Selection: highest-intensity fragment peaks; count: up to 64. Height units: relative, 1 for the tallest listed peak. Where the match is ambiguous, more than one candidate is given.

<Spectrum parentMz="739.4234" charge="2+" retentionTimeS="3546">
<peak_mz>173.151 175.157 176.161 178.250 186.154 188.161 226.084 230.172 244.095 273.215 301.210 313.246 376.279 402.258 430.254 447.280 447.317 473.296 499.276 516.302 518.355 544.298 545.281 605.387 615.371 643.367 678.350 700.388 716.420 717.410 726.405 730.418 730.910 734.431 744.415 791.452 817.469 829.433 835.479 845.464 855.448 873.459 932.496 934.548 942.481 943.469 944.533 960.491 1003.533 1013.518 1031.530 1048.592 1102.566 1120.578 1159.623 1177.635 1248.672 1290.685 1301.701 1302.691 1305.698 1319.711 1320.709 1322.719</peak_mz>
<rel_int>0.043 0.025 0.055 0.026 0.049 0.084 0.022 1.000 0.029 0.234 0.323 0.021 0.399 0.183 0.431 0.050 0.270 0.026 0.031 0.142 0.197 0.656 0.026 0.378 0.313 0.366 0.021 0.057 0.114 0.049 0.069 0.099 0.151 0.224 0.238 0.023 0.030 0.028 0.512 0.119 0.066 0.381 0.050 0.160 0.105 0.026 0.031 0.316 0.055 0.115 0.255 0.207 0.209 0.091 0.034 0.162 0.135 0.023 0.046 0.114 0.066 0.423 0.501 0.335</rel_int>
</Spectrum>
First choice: (+229.16)-AENVTESAAK(+229.16)
How sure: near certain
Calculated mass: 1476.8190 Da
Intensity explained: 79%
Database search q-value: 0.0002
Source protein: Tail fiber protein (Dhaf_4815, B8FZ58)
Species: Desulfitobacterium hafniense
Residues the ladder does not order: none
Ions assigned: 226.084 [int EN-H2O] | 230.172 [cleaved tag] | 244.095 [int EN] | 273.215 [a1] | 301.210 [b1] | 376.279 [y1] | 402.258 [a2] | 430.254 [b2] | 447.317 [y2] | 516.302 [a3] | 518.355 [y3] | 544.298 [b3] | 605.387 [y4] | 615.371 [a4] | 643.367 [b4] | 716.420 [y5-H2O] | 717.410 [y5-NH3] | 726.405 [b5-H2O] | 730.418 [precursor-H2O 2+] | 730.910 [precursor-NH3 2+] | 734.431 [y5] | 744.415 [b5] | 817.469 [y6-H2O] | 835.479 [y6] | 845.464 [a6] | 855.448 [b6-H2O] | 873.459 [b6] | 932.496 [a7] | 934.548 [y7] | 942.481 [b7-H2O] | 943.469 [b7-NH3] | 960.491 [b7] | 1003.533 [a8] | 1013.518 [b8-H2O] | 1031.530 [b8] | 1048.592 [y8] | 1102.566 [b9] | 1159.623 [y9-H2O] | 1177.635 [y9]

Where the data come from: The sample is from Desulfitobacterium hafniense DCB-2. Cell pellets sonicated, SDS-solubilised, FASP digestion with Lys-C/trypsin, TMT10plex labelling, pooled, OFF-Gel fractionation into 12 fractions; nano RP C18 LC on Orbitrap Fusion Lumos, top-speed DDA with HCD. Recorded for this sample: strain: DCB-2; material: cells; extract: OFF-Gel peptide fraction; fraction: 02. Proteins were digested with trypsin. Fragment spectra were generated by HCD and measured on Orbitrap Fusion Lumos.